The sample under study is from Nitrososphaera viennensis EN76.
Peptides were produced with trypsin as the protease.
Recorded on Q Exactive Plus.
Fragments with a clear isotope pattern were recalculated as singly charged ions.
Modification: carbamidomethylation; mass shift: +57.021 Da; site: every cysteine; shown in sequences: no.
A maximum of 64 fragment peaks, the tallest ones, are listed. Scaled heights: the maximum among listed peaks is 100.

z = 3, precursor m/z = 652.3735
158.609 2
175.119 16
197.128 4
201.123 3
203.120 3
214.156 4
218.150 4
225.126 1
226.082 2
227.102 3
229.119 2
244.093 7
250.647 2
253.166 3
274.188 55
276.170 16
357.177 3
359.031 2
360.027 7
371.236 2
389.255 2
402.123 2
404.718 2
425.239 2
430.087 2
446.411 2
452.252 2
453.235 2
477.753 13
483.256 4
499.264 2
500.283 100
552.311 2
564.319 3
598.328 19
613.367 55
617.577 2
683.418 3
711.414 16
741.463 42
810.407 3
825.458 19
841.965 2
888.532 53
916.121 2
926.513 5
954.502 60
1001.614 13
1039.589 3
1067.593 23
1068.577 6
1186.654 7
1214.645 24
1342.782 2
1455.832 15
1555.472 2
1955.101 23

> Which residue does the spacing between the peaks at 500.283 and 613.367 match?
Observed difference: 113.084. Matching residue: leucine or isoleucine (L/I). Residue mass: 113.084.

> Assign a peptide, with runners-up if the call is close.
LRDNVLNELFKIPEVR (almost certain, 99%)

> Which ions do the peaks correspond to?
y1 at 175.119, y2 at 274.188, y4 at 500.283, y4++ at 250.647, y5 at 613.367, y6 at 741.463, y6++ at 371.236, y7 at 888.532, y8 at 1001.614, b4 at 499.264, b5 at 598.328, b6 at 711.414, b7 at 825.458, b8 at 954.502, b8++ at 477.753, b9 at 1067.593, b10 at 1214.645, b12 at 1455.832, y4-NH3 at 483.256, b2-NH3 at 253.166, b7-NH3++ at 404.718, a6 at 683.418, a9 at 1039.589, a10 at 1186.654, parent at 1955.101, int. EV-CO at 201.123, int. NE-H2O at 226.082, int. PE at 227.102, int. EV at 229.119, int. NE at 244.093, int. FK at 276.170, int. LNE at 357.177, int. LFK at 389.255

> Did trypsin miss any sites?
The peptide has 2, after R2 and K11.

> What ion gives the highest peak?
m/z 500.283 is y4: the last 4 residues (PEVR), charge 1+.